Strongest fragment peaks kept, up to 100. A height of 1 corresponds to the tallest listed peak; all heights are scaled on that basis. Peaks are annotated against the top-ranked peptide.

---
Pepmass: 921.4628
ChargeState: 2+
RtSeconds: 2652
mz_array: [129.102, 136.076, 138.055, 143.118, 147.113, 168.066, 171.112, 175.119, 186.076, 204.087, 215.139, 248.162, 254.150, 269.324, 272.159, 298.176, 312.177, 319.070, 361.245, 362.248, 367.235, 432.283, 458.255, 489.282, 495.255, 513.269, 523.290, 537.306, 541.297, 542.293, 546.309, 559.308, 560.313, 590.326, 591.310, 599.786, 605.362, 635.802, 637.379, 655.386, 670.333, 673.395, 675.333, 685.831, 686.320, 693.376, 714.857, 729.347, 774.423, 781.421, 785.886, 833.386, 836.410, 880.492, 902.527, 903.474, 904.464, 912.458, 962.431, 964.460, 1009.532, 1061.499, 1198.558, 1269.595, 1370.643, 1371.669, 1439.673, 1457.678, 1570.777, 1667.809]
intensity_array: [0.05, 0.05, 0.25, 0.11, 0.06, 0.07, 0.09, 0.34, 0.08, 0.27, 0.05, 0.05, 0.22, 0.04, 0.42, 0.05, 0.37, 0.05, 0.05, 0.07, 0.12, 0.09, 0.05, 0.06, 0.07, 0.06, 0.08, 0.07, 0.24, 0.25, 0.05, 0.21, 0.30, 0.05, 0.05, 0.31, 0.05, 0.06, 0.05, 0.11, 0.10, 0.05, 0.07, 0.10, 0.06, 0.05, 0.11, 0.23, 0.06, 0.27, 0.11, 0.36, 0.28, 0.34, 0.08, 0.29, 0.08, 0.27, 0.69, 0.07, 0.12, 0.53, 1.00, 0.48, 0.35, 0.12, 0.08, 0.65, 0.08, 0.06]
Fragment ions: 175.119 = y1, 312.177 = y2, 670.333 = y5, 833.386 = y6, 962.431 = y7, 1061.499 = y8, 1198.558 = y9, 599.786 = y9²⁺, 1269.595 = y10, 1370.643 = y11, 685.831 = y11²⁺, 1457.678 = y12, 729.347 = y12²⁺, 1570.777 = y13, 785.886 = y13²⁺, 836.410 = y14²⁺, 171.112 = b2, 272.159 = b3, 781.421 = b8, 880.492 = b9, 1009.532 = b10, 1667.809 = b15, 1439.673 = y12-H2O, 254.150 = b3-H2O, 367.235 = b4-H2O, 143.118 = a2, 912.458 = precursor-H2O²⁺, 215.139 = internal-IT, 136.076 = Y immonium
Best match: GITISTAHVEYQTEHR [0.99]
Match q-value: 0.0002
Precursor neutral mass: 1840.911 Da

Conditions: Enzyme used for proteolysis: trypsin.